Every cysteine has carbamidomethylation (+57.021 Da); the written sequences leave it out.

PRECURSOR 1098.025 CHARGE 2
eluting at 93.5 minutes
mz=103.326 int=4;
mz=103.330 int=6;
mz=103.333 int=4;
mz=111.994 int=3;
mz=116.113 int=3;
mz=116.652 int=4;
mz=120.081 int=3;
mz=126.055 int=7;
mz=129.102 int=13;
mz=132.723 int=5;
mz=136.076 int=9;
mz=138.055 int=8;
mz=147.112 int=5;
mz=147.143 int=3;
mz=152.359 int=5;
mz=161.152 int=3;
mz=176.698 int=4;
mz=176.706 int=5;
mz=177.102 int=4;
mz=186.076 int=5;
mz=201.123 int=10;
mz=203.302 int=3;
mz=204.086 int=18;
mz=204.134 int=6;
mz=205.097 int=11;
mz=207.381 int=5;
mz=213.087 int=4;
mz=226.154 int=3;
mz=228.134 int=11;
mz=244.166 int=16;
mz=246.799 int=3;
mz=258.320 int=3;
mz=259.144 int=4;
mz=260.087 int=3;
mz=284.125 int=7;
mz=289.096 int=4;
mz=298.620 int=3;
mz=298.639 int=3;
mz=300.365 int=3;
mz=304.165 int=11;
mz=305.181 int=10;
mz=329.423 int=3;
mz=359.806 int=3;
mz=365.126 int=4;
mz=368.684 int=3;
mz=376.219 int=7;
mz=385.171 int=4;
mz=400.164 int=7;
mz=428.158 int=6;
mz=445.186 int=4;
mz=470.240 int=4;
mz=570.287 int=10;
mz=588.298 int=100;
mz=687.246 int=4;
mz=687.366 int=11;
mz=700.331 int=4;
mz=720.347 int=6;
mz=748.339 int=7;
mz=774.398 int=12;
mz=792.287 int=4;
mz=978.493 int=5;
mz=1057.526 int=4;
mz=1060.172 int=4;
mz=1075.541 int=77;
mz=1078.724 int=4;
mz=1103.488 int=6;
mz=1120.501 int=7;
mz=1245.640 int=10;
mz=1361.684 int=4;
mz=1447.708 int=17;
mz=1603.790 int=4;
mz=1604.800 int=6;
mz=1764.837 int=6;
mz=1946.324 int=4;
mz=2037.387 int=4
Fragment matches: -
Possible identities: unidentified

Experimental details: Protease for the digest: trypsin. Mass spectrometer used: Q Exactive HF.